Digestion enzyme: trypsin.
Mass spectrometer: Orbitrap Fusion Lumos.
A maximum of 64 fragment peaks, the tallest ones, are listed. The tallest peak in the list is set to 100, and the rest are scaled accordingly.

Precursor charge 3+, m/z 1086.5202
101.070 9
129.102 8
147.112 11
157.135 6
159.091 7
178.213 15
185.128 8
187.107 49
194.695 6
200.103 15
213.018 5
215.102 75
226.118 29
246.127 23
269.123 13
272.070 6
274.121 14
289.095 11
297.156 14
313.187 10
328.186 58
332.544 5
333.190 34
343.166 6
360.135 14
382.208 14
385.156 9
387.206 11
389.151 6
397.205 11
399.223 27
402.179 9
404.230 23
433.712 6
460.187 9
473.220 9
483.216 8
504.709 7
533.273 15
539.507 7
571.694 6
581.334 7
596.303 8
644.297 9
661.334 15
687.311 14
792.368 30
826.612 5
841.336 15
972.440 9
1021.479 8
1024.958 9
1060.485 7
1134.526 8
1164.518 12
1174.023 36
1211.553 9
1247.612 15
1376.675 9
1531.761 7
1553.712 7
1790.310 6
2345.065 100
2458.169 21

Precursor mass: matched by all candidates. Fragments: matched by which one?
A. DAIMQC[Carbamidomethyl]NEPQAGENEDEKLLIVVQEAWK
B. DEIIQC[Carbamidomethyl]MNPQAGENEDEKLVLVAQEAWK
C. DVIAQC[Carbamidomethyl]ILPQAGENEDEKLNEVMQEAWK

DVIAQC[Carbamidomethyl]ILPQAGENEDEKLNEVMQEAWK, choice C. b and y ions with a match: 5 for A, 5 for B and 16 for C.

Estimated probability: 99%
Fragment annotation: 101.070 Q immonium, 129.102 y1-H2O, 147.112 y1, 157.135 int. IA-CO, 159.091 W immonium, 185.128 int. IA, 187.107 a2, 200.103 int. AQ, 215.102 b2, 226.118 int. PQ, 246.127 int. C[Carbamidomethyl]I-CO, 274.121 int. C[Carbamidomethyl]I, 289.095 int. QC[Carbamidomethyl], 297.156 int. PQA, 313.187 int. IAQ, 328.186 b3, 333.190 y2, 360.135 int. AQC[Carbamidomethyl], 387.206 y3-NH3, 389.151 int. MQE, 399.223 b4, 402.179 int. QC[Carbamidomethyl]I, 404.230 y3, 460.187 int. MQEA, 473.220 int. IAQC[Carbamidomethyl], 483.216 int. PQAGE, 533.273 y4, 644.297 y5-NH3, 661.334 y5, 687.311 b6, 792.368 y6, 1024.958 y17²⁺, 1060.485 y18²⁺, 1134.526 y9, 1164.518 y20-NH3²⁺, 1247.612 y10, 2345.065 y20, 2458.169 y21